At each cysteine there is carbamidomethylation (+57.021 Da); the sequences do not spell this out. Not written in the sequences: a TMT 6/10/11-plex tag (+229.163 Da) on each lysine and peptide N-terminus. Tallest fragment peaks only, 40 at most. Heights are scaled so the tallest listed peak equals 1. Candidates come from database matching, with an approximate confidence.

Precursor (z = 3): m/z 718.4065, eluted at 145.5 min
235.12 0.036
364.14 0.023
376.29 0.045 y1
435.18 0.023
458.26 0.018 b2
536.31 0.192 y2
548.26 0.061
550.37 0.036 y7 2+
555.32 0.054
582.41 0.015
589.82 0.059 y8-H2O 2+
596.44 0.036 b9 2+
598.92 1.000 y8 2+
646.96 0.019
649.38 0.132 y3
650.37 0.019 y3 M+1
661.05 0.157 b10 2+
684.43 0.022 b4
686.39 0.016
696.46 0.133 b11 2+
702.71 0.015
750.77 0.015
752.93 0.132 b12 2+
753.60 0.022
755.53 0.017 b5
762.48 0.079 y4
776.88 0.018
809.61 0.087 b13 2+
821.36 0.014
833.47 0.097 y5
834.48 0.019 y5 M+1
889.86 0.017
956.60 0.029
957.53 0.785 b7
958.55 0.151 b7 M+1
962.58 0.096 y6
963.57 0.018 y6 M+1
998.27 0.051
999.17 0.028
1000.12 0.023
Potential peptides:
* IDLLASDPHEALICK [0.99]
Elemental formula: C90[13C]8H163N21[15N]2O28S | Monoisotopic mass: 2152.1968 Da | Bonds covered: 11 of 14 | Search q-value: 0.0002 | Measured neutral mass: 2152.198 Da | Order taken from the database: I1-D2, S6-D7

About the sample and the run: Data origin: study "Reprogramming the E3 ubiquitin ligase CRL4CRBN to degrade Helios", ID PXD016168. Origin (species): Homo sapiens. Sample details: run type: fraction series; strain: Jurkat; material: cells; health: T-cell acute lymphoblastic leukemia cell line; time: 4 hours; tmt channels: vehicle (DMSO) x3, ALV1 1 µM, ALV2 1 µM; fraction: 5. The proteins had been digested by trypsin. Which instrument and fragmentation? Orbitrap Fusion Lumos and CID. The fragment scans are low resolution (about ±0.5 m/z).